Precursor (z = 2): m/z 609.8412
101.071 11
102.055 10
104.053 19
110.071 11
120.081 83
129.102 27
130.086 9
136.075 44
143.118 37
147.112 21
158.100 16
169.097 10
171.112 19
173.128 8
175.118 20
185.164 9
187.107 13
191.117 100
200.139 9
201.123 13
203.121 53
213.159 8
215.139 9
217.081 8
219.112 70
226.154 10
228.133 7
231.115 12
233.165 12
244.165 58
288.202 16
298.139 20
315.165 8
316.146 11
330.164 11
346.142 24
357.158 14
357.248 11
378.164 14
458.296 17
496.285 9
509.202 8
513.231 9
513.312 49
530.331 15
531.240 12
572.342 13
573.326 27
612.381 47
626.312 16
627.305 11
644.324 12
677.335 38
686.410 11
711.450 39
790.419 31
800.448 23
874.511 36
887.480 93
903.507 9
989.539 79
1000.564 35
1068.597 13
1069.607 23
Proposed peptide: AFISNIDTLPK (firm, 99%)
PTMs: none | Elemental formula: C56H91N13O17 | Calculated mass: 1217.6656 Da | Mass error: +1.9 ppm | Share of listed intensity explained: 40% | Cleavages seen: 9 of 10 | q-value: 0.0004 | Measured neutral mass: 1217.668 Da
Annotated peaks: 120.081: imm. F; 129.102: y1-18; 130.086: y1-17; 147.112: y1; 191.117: a2; 219.112: b2; 226.154: y2-18; 244.165: y2; 315.165: int. ISN; 330.164: int. IDT; 357.248: y3; 458.296: y4; 573.326: y5; 686.410: y6; 800.448: y7; 887.480: y8; 1000.564: y9

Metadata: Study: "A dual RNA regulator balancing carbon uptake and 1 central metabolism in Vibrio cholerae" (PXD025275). Biological source: Vibrio cholerae O1 biovar El Tor str. N16961. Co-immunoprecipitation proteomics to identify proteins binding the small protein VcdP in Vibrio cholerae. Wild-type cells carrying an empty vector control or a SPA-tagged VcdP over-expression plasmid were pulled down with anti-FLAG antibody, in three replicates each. Conditions of this sample: material: cell lysate immunoprecipitate; genotype: wild type with SPA-tagged vcdP over-expression plasmid; treatment: anti-FLAG pull-down; medium: LB; time: mid-log phase. Protein digestion was performed with trypsin. Precursors were fragmented using HCD; instrument: Q Exactive Plus.